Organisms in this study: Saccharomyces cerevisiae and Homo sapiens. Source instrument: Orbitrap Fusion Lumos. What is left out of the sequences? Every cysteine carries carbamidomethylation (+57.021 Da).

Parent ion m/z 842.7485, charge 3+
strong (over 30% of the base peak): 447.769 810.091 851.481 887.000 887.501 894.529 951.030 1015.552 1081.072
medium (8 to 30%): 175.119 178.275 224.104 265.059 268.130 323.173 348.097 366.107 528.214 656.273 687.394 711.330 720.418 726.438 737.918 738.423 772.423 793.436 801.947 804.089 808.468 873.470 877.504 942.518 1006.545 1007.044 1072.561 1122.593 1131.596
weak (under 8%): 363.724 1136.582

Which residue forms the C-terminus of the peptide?
It is arginine (R).

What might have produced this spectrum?
1) S[Phospho]PTMEQAVQTASAHLPAPAAVGRR, probability 0.95

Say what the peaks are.
810.091 precursor-H3PO4^3
1015.552 y20^2
1081.072 y21^2
951.030 y19^2
887.501 y18^2 M+1
894.529 y9
887.000 y18^2
851.481 y17^2
447.769 y9^2
801.947 y16^2
175.119 y1
738.423 y15^2 M+1
268.130 b3-H3PO4
877.504 y9-NH3
265.059 b2
1007.044 y20-NH3^2
348.097 b3-H2O
711.330 b14-H3PO4^2
1131.596 y22^2
942.518 y19-NH3^2
737.918 y15^2
528.214 b5-H3PO4
793.436 y16-NH3^2
1072.561 y21-NH3^2
366.107 b3
726.438 y7
687.394 y14^2
656.273 b6-H3PO4
1006.545 y20-H2O^2
1122.593 y22-H2O^2
363.724 y7^2

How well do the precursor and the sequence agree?
Using the theoretical m/z of 842.7476, one obtains an error of +1.1 ppm.

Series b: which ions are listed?
b2 and b3.

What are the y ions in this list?
y1, y7, y9, y14, y15, y16, y17, y18, y19, y20, y21 and y22.